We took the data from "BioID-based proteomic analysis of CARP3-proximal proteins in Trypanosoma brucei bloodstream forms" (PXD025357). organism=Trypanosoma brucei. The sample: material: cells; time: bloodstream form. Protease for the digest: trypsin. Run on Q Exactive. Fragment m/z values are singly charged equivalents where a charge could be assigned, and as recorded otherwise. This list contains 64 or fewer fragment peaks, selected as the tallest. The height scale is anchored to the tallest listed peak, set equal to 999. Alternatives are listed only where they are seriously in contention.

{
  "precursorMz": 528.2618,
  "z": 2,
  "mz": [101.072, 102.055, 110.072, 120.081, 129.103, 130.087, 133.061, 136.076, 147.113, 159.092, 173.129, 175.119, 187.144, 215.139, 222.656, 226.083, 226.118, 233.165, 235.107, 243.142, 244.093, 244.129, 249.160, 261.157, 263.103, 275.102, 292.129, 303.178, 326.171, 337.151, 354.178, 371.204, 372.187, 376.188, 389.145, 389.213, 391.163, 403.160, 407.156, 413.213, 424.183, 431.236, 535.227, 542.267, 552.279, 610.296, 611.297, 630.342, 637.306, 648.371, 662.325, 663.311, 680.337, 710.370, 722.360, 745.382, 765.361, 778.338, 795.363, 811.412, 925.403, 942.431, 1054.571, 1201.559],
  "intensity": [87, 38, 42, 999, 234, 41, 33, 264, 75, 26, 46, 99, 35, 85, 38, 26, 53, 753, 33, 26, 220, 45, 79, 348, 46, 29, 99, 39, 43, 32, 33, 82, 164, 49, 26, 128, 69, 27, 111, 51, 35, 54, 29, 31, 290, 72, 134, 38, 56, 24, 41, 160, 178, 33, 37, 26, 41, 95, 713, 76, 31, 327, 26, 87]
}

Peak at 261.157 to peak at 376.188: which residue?
The separation is 115.031, consistent with aspartate (D) at residue mass 115.027.

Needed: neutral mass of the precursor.
Subtract 1.00728 from the m/z and multiply the result by 2: 1054.509 Da.

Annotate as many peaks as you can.
101.072 = imm Q | 120.081 = imm F | 129.103 = y1-H2O | 130.087 = y1-NH3 | 136.076 = imm Y | 147.113 = y1 | 233.165 = a2 | 235.107 = int(FD-CO) | 244.093 = int(DQ) | 244.129 = y2-NH3 | 261.157 = b2 | 263.103 = int(FD) | 292.129 = int(QY) | 371.204 = y3-H2O | 372.187 = y3-NH3 | 376.188 = b3 | 389.213 = y3 | 391.163 = int(FDQ) | 407.156 = int(DQY) | 552.279 = y4 | 663.311 = y5-NH3 | 680.337 = y5 | 778.338 = b6-NH3 | 795.363 = b6 | 925.403 = y7-NH3 | 942.431 = y7

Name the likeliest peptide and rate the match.
1. LFDQYQNK - 0.99

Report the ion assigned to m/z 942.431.
The m/z 942.431 peak is y7, meaning the last 7 residues (FDQYQNK), charge 1+.

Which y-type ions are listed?
y1, y3, y4, y5 and y7.

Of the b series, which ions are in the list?
b2, b3 and b6.